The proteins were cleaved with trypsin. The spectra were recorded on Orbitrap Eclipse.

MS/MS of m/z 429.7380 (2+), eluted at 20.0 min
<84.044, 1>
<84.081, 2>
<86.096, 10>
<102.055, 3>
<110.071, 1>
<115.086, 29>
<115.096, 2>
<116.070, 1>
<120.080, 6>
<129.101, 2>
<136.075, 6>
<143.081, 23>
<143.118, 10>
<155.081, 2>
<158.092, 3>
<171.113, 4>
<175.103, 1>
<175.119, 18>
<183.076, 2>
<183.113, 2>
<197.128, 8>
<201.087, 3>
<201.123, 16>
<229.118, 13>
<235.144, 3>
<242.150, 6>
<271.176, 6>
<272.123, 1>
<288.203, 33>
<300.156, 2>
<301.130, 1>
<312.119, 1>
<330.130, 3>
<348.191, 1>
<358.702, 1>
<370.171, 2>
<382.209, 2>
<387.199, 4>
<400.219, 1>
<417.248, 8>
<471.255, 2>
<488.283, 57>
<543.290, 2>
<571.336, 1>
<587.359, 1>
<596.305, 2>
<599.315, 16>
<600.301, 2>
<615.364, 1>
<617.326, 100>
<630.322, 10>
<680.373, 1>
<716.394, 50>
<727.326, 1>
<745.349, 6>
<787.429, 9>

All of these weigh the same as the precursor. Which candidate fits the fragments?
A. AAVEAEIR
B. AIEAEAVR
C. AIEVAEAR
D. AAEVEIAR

Answer: A, AAVEAEIR. Count the b and y ions that match: 10 for A, 2 for B, 2 for C and 8 for D.

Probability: 99%
Ions assigned: imm E-H2O = 84.044; imm L/I = 86.096; imm E = 102.055; a_2 = 115.086; b_2 = 143.081; int. AV-CO = 143.118; y_1-NH3 = 158.092; int. AV = 171.113; y_1 = 175.119; int. EA-H2O = 183.076; int. EA = 201.087; int. VE-CO = 201.123; int. VE = 229.118; b_3 = 242.150; y_2-NH3 = 271.176; y_2 = 288.203; int. AVE = 300.156; int. EAE-H2O = 312.119; int. EAE = 330.130; y_6(2+) = 358.702; y_3-NH3 = 400.219; y_3 = 417.248; y_4-NH3 = 471.255; y_4 = 488.283; y_5-H2O = 599.315; y_5-NH3 = 600.301; y_5 = 617.326; y_6 = 716.394; y_7 = 787.429